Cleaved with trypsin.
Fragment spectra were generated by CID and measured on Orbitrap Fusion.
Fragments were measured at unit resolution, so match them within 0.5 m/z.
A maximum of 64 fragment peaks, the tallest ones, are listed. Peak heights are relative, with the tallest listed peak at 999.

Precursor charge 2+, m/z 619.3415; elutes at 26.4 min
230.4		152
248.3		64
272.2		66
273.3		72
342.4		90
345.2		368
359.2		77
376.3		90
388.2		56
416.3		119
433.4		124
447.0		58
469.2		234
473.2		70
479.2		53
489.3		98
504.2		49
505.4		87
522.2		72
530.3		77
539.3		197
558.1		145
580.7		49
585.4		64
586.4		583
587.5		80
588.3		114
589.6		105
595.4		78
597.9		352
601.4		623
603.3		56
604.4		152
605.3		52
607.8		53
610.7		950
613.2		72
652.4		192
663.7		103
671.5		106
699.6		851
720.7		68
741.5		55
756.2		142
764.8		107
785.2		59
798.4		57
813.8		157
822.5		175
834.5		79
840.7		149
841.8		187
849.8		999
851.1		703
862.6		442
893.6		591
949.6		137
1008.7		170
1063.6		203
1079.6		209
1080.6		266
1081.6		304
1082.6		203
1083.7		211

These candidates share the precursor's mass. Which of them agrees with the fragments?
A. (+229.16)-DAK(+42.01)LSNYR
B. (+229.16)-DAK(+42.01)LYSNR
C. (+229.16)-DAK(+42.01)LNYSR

Option B.

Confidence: very high
Annotated peaks:
- 272.2: y2-NH3+
- 345.2: b1+
- 359.2: y3-NH3+
- 376.3: y3+
- 388.2: a2+
- 416.3: b2+
- 522.2: y4-NH3+
- 539.3: y4+
- 586.4: b3+
- 587.5: b3+ iso1
- 610.7: parent-H2O++
- 652.4: y5+
- 671.5: a4+
- 699.6: b4+
- 822.5: y6+
- 862.6: b5+
- 893.6: y7+
- 949.6: b6+
- 1063.6: b7+